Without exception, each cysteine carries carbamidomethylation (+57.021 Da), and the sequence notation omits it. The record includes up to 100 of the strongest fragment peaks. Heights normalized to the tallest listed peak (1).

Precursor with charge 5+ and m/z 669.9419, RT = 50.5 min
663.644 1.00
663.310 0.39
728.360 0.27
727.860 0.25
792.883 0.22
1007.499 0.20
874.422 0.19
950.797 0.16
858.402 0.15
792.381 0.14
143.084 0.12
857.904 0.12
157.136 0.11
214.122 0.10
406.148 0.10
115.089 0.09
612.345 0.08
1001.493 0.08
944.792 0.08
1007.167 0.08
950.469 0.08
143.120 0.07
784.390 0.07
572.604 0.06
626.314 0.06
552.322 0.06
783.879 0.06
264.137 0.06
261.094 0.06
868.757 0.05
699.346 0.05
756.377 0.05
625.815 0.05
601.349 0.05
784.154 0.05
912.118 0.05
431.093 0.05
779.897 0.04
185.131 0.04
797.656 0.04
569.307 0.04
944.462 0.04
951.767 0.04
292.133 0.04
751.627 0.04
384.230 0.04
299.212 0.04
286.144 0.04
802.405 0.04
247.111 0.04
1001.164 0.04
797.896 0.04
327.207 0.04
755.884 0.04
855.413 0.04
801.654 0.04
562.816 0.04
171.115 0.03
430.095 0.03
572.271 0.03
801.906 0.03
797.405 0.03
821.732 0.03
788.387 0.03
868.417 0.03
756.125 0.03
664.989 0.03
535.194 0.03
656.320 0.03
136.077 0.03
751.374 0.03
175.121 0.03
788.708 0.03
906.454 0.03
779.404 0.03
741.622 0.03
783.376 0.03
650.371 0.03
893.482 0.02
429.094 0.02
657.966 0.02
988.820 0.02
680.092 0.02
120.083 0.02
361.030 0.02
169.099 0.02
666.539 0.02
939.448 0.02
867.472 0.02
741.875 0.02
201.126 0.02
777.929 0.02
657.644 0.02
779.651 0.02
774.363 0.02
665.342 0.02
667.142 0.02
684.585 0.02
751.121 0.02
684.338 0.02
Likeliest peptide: GAVVGIDLGTTN(deam)SCVAVMEGKQAKVLENAEGAR (prob. 30%); else GAVVGIDLGTTNSCVAVMEGKQAKVLEN(deam)AEGAR (prob. 25%); else GAVVGIDLGTTNSCVAVMEGKQAKVLENAEGAR as its M+1 isotope (prob. 20%); else GAVVGIDLGTTNSCVAVMEGKQ(deam)AKVLENAEGAR (prob. 15%)
From protein: Stress-70 protein, mitochondrial (HSPA9, P38646); Observed mass: 3344.673 Da
Labelled peaks (best match): 175.121 -> y1 +R; 821.732 -> y23^3; 855.413 -> y24^3 +T; 874.422 -> y25^3 +G; 912.118 -> y26^3 +L; 950.469 -> y27^3 +D; 1007.167 -> y29^3 +GI; 327.207 -> b4; 384.230 -> b5 +G; 612.345 -> b7 +ID; 666.539 -> precursor-NH3^5; 950.797 -> y27^3 M+1; 1007.499 -> y29^3 M+1

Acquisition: Taxon: Homo sapiens. Cleaved with trypsin. MS/MS fragmentation: HCD.